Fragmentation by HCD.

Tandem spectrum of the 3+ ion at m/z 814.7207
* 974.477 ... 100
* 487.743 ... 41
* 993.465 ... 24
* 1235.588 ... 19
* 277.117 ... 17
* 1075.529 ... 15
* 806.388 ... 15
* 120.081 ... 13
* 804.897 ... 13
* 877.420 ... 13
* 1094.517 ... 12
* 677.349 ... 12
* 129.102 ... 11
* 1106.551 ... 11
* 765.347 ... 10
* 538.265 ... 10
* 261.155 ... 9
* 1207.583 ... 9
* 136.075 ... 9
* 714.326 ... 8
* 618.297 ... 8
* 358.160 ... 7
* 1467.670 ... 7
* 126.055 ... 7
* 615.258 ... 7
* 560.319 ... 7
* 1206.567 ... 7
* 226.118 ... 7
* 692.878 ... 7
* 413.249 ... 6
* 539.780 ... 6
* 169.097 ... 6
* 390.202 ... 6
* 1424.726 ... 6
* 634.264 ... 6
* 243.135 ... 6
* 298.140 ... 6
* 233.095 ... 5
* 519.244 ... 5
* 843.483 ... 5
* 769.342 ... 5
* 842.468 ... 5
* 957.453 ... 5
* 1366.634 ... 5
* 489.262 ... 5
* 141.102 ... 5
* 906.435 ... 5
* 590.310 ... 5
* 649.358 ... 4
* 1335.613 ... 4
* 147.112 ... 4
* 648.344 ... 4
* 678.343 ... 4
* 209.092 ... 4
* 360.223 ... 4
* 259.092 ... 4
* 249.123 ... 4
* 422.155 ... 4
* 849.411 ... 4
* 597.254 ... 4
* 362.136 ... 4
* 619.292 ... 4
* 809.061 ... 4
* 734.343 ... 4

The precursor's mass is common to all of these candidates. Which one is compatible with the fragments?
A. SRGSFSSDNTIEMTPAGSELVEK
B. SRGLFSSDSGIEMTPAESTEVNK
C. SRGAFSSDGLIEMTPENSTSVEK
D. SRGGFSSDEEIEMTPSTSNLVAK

The answer is B.

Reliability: confident, 99%
Peak annotations: 120.081: imm F | 129.102: y1-H2O | 141.102: int(PA-CO) | 147.112: y1 | 169.097: int(PA) | 233.095: int(MT) | 243.135: int(IE) | 261.155: y2 | 298.140: int(PAE) | 360.223: y3 | 362.136: int(EMT) | 487.743: y9 2+ | 489.262: y4 | 538.265: y10 2+ | 590.310: y5 | 615.258: int(PAESTE) | 648.344: b6 | 677.349: y6 | 806.388: y7 | 877.420: y8 | 957.453: y9-NH3 | 974.477: y9 | 1075.529: y10 | 1206.567: y11 | 1335.613: y12